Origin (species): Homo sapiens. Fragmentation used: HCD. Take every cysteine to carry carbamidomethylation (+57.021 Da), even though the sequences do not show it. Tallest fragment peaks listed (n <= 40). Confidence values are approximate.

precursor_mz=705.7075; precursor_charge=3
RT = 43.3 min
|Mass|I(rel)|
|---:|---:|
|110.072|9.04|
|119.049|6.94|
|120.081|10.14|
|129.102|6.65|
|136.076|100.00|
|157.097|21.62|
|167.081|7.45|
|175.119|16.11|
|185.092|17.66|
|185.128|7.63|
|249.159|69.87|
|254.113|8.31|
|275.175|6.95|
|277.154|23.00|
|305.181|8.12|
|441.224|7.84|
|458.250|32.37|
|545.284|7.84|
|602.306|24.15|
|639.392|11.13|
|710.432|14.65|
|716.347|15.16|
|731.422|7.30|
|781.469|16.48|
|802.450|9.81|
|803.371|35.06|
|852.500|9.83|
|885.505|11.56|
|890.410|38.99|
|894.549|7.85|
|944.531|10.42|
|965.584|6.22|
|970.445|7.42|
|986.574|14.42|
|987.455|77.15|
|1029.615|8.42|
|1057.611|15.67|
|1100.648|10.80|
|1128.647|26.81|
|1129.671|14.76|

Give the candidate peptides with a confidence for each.
SLSSRSLALAAAPSSNGSPWR 90%

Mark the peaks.
175.119 y1; 458.250 y3; 545.284 y4; 602.306 y5; 716.347 y6; 803.371 y7; 890.410 y8; 987.455 y9; 802.450 b8; 986.574 b10; 1057.611 b11; 1128.647 b12; 441.224 y3-NH3; 970.445 y9-NH3; 1100.648 a12; 157.097 int(PS-CO); 167.081 int(PS-H2O); 185.092 int(PS); 185.128 int(LA)